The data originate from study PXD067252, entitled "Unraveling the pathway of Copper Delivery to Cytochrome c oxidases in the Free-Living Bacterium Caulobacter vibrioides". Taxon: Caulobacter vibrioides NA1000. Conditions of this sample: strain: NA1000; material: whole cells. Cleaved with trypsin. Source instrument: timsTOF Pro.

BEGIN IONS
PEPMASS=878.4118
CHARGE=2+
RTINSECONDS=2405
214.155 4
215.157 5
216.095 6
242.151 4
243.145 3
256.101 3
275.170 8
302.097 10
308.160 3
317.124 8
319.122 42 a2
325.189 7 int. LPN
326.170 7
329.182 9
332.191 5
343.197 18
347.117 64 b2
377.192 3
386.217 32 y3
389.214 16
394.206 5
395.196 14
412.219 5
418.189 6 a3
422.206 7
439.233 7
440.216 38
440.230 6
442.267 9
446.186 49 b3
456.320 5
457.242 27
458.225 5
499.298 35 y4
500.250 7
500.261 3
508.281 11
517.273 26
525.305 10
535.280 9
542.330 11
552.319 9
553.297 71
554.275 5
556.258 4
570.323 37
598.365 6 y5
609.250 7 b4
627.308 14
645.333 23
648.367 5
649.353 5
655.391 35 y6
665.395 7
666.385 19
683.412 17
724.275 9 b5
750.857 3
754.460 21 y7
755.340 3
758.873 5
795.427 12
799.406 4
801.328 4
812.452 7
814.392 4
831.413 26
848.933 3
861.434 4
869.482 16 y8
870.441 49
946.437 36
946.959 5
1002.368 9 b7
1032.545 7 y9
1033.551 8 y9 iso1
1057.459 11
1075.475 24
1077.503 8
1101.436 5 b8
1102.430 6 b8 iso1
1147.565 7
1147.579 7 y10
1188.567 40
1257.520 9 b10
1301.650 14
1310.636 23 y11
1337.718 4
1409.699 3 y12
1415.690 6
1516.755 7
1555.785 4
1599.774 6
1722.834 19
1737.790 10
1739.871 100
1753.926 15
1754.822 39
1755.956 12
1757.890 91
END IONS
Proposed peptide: C[Carbamidomethyl]WVYDYDVGVLPNR [almost certain]
Calculated monoisotopic mass: 1754.8086 Da
Error: +0.2 ppm
Explained intensity: 27%
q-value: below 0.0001
Protein match: Beta/gamma crystallin family protein (CCNA_01075, A0A0H3C5H4)
Location: 113-126
Species: Caulobacter vibrioides
Order taken from the database: C1-W2, P12-R14